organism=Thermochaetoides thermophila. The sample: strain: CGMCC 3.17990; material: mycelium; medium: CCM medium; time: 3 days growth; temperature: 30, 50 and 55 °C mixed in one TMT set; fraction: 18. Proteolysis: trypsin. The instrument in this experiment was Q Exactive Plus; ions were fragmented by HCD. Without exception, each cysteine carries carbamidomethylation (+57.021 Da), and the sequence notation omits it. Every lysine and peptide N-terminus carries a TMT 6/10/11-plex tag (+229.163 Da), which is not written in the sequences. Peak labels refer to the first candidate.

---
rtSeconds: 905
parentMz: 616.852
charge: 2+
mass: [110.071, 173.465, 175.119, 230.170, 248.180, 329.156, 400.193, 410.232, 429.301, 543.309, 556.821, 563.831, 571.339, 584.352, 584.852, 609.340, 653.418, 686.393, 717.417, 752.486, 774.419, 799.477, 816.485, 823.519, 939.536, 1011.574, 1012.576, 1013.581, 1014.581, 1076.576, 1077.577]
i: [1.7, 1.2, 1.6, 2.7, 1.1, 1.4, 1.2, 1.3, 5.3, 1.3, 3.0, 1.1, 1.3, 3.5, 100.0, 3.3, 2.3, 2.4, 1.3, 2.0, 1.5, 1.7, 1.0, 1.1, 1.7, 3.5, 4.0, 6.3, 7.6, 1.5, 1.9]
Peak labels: y1 +R 175.119; y8 686.393; y9 +I 799.477; b5 717.417; b6 +V 816.485; y4-NH3 329.156; y5-NH3 400.193; b5-CH4SO 653.418; b6-CH4SO 752.486; b7-CH4SO 823.519; parent-CH4SO++ 584.852; tag ion 230.170
First choice: GM(ox)IGIVAGGGR 0.90
Molecular formula: C49[13C]4H94N15[15N]O15S | Calculated mass: 1231.6910 Da | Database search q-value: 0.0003 | From protein: 60S ribosomal protein L2-like protein (CTHT_0023090, G0S4P8) | Location: 164-174 | Precursor neutral mass: 1231.689 Da